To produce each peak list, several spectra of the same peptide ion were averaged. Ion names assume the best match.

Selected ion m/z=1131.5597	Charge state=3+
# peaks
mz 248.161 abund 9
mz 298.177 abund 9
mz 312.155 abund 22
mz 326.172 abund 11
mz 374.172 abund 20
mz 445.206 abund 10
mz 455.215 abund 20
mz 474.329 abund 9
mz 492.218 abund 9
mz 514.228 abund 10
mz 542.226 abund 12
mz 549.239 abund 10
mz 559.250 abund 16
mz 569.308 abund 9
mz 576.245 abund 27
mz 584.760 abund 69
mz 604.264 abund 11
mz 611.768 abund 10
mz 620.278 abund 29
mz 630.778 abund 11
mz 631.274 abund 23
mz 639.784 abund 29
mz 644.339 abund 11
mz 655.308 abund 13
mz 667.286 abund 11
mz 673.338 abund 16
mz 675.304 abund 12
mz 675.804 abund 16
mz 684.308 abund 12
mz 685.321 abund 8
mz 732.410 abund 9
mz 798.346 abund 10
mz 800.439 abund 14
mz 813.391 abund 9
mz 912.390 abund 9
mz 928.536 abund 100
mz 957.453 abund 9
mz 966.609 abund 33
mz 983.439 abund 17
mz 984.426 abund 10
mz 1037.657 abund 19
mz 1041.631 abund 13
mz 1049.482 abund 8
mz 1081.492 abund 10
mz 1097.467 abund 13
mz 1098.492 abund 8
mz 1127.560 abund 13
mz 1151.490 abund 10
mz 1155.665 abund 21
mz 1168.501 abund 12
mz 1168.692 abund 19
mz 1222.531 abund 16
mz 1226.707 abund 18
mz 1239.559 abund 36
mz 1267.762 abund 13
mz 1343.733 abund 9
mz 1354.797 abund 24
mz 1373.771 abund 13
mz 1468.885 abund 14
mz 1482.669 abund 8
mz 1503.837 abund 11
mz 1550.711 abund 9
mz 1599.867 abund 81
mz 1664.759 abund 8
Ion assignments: y2 = 248.161, y4 = 474.329, y6 = 732.410, y8 = 928.536, y9 = 1041.631, y10 = 1155.665, y11 = 1226.707, y12 = 1373.771, y14 = 1599.867, y14(2+) = 800.439, internal-N[Deamidated]LP = 326.172, internal-PEF = 374.172, internal-PEFA = 445.206, internal-EN[Deamidated]LP = 455.215, internal-PEFAN = 559.250
Suggested sequence: HHQTYVN[Deamidated]NAN[Deamidated]AALEN[Deamidated]LPEFANLPVEELITK
How sure: long shot
Could also be: HHQTYVN[Deamidated]N[Deamidated]ANAALEN[Deamidated]LPEFANLPVEELITK, long shot; HHQTYVN[Deamidated]N[Deamidated]AN[Deamidated]AALENLPEFANLPVEELITK, long shot; HHQTYVNN[Deamidated]AN[Deamidated]AALEN[Deamidated]LPEFANLPVEELITK, long shot
These differ only in where the modification sits.

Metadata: The biological source of the sample is Escherichia coli. For these spectra the fragmentation method was HCD.